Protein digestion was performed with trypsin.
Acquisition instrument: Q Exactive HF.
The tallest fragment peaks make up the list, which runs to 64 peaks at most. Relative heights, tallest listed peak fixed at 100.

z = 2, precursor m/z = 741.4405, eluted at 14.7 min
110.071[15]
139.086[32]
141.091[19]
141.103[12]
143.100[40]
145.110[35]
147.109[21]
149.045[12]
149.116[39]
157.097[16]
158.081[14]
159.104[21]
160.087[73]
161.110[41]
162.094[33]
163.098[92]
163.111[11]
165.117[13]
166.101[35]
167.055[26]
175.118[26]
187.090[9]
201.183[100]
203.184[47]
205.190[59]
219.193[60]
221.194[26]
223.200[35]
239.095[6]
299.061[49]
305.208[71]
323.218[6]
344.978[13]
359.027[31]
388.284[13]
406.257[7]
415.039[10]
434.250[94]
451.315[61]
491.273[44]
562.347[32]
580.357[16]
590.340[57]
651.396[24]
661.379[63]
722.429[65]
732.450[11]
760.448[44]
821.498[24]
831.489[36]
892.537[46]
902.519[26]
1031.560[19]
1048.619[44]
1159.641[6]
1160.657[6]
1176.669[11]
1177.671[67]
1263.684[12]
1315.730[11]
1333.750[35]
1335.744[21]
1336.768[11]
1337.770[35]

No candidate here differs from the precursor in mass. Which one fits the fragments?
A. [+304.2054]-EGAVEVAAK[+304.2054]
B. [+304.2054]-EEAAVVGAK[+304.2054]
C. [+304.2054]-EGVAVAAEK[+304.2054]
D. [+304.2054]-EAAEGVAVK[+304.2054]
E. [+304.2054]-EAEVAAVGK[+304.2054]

It's C: [+304.2054]-EGVAVAAEK[+304.2054].

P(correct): 99%
Peak identities:
mz,ion
451.315,y1
580.357,y2
651.396,y3
722.429,y4
821.498,y5
892.537,y6
1048.619,y8
434.250,b1
491.273,b2
590.340,b3
661.379,b4
760.448,b5
831.489,b6
902.519,b7
1031.560,b8
406.257,a1
562.347,a3
732.450,a5
305.208,tag ion